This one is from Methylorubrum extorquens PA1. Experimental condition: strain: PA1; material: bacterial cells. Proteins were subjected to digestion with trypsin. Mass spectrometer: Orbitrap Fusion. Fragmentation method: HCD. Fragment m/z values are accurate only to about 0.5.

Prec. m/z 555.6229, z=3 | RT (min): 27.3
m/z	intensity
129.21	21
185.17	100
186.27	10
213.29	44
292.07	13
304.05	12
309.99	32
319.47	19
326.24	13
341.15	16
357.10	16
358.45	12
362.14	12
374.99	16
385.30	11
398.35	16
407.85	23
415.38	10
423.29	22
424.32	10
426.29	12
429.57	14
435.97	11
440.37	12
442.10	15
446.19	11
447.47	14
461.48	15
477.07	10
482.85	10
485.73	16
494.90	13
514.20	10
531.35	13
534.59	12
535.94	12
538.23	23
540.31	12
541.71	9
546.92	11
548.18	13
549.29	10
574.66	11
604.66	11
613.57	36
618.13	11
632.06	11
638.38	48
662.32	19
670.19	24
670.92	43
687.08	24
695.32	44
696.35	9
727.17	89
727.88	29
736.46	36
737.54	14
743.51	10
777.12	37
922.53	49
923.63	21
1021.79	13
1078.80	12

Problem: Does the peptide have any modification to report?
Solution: Yes, the peptide is modified: oxidation on M5.

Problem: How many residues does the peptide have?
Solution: It has 16 residues.

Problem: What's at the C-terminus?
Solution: Lysine, symbol K.

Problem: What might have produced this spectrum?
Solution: IVINM[+15.9949]GVGESTADSKK, high

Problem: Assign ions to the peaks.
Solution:
- y_3, 362.14
- y_5, 548.18
- y_7, 736.46
- y_9, 922.53
- y_12²⁺, 613.57
- y_13³⁺, 447.47
- y_14²⁺, 727.17
- b_2, 213.29
- b_3, 326.24
- b_4, 440.37
- b_7, 743.51
- y_1-H2O, 129.21
- b_4-NH3, 423.29
- b_14-H2O²⁺, 687.08
- a_2, 185.17
- y_7 M+1, 737.54
- y_9 M+1, 923.63

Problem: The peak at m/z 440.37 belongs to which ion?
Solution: You are looking at b_4 at m/z 440.37, which corresponds to the first 4 residues (IVIN), charge 1+.

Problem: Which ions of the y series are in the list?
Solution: y3, y5, y7, y9, y12, y13 and y14.